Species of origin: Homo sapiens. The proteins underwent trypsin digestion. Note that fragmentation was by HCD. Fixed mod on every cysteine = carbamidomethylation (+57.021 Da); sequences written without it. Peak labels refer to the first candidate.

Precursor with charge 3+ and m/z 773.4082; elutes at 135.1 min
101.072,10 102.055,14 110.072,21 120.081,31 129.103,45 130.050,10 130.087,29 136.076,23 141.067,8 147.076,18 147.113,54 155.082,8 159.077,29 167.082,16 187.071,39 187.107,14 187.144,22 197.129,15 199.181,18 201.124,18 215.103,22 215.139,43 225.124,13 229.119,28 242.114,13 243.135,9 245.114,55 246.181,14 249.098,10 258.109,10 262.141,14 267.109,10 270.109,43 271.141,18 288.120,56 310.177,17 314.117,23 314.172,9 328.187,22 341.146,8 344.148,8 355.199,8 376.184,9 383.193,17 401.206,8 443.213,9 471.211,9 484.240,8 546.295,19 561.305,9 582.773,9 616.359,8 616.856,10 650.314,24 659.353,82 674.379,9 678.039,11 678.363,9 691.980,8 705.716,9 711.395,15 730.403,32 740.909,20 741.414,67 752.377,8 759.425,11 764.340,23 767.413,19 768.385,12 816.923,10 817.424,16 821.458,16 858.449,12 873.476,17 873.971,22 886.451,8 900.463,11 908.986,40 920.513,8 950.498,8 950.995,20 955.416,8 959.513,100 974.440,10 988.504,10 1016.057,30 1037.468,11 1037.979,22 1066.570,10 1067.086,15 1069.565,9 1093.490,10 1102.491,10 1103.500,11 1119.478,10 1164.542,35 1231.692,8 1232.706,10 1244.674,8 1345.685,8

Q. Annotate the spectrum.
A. 959.513 y(17)^2; 288.120 b(3); 245.114 y(2)-NH3; 147.113 y(1); 129.103 y(1)-H2O; 270.109 b(3)-H2O; 908.986 y(16)^2; 187.071 b(2); 120.081 F immonium; 1016.057 y(18)^2; 130.087 y(1)-NH3; 159.077 a(2); 873.971 y(15)^2+i; 950.995 y(17)-NH3^2; 546.295 y(5); 767.413 precursor-H2O^3; 383.193 b(4)-H2O; 873.476 y(15)^2; 821.458 y(7); 817.424 y(14)^2+i; 262.141 y(2); 759.425 y(13)^2; 900.463 y(16)-NH3^2; 816.923 y(14)^2; 1066.570 y(19)^2; 101.072 Q immonium; 674.379 y(6); 376.184 y(3); 920.513 y(8); 401.206 b(4); 484.240 b(5)-H2O; 950.498 y(17)-H2O^2

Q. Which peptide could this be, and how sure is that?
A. DATLTALDRGQQQVFKGLNDK, 99%

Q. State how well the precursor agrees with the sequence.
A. Error in ppm: +0.1 (calculated m/z 773.4082).

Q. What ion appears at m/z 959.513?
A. m/z 959.513 is due to y(17)^2, that is, the last 17 residues (TALDRGQQQVFKGLNDK), charge 2+.

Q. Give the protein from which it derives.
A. Trifunctional enzyme subunit alpha, mitochondrial (HADHA, P40939), residues 391 to 411.

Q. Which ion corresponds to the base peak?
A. The ion y(17)^2 gives the peak at m/z 959.513; it corresponds to the last 17 residues (TALDRGQQQVFKGLNDK), charge 2+.